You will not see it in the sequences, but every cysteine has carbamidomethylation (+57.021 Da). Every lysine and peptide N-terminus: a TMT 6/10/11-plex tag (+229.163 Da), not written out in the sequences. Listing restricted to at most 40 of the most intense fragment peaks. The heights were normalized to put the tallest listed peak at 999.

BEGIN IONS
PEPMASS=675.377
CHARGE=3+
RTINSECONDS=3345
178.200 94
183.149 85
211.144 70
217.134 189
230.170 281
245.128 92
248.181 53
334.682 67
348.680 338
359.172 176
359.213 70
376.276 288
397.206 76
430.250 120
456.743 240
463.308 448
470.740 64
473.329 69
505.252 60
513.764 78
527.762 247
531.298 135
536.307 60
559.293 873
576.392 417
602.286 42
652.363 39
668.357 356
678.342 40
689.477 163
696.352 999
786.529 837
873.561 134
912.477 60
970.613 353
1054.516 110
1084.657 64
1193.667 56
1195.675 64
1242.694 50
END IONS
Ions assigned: 376.28 y1+ +K | 463.31 y2+ +S | 576.39 y3+ +L | 689.48 y4+ +L | 786.53 y5+ +P | 873.56 y6+ +S | 970.61 y7+ +P | 1084.66 y8+ +N | 359.21 b1+ +E | 430.25 b2+ +A | 559.29 b3+ +E | 696.35 b4+ +H | 348.68 b4++ | 397.21 b5++ +P | 470.74 b6++ +F | 1054.52 b7+ +N | 527.76 b7++ | 678.34 b4-H2O+ | 531.30 a3+ | 668.36 a4+ | 183.15 PL-CO internal | 211.14 PL internal | 217.13 PF-CO internal | 245.13 PF internal | 359.17 PFN internal | 230.17 whole tag
Possible peptides: {"EAEHPFNPSPLLSK": "very high"}
PTMs: only the fixed ones
Bonds covered: 13 of 13
Protein's organism: Mus musculus
Observed mass: 2023.109 Da

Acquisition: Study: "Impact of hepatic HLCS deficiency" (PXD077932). Taxonomy: Mus musculus. Recorded for this sample: run type: fraction series; material: liver; genotype: Hlcs floxed; time: 24 h fasted; tmt mix: eGFP-injected control and iCre-injected Hlcs liver knockout; fraction: 5. The peptides result from digestion with trypsin. MS/MS on Orbitrap Fusion Lumos, fragmentation by HCD.